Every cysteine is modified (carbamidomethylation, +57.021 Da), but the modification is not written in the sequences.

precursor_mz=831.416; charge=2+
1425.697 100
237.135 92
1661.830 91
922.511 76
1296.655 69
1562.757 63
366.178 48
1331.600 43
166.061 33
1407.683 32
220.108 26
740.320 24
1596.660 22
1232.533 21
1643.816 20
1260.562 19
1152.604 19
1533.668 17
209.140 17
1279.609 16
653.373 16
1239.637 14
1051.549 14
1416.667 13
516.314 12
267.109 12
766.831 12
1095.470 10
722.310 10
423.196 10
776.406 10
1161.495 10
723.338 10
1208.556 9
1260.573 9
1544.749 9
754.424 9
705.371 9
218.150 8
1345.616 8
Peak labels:
218.150	y2+
516.314	y5+
653.373	y6+
754.424	y7+
922.511	y9+
1051.549	y10+
1152.604	y11+
1239.637	y12+
1296.655	y13+
1425.697	y14+
1562.757	y15+
237.135	b2+
366.178	b3+
423.196	b4+
740.320	b7+
1260.562	b12+
1331.600	b13+
1407.683	y14-H2O+
1544.749	y15-H2O+
722.310	b7-H2O+
209.140	a2+
1661.830	precursor+
267.109	internal HE
Shortlist:
1. VHEGSTEPATHNALAK (0.99)
Calculated monoisotopic mass: 1660.8169 Da; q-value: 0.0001; Protein match: Clathrin heavy chain (LOC113493842, A0A7E5VH70); Protein positions: 873-888; Precursor neutral mass: 1660.817 Da; Order taken from the database: P8-A9, A15-K16

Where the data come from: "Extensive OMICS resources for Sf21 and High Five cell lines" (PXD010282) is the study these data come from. The study covers Spodoptera frugiperda and Trichoplusia ni. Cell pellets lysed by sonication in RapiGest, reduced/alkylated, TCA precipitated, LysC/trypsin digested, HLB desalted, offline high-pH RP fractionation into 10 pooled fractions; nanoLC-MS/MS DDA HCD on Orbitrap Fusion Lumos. Sample conditions: strain: High Five; material: cells; extract: tryptic peptides, high pH reversed-phase prefractionated; method: MaxQuant Andromeda peak list, HCD FTMS. The proteins were cleaved with trypsin. Peaks come from MaxQuant's processed lists, in which most multiply charged fragments are given as 1+.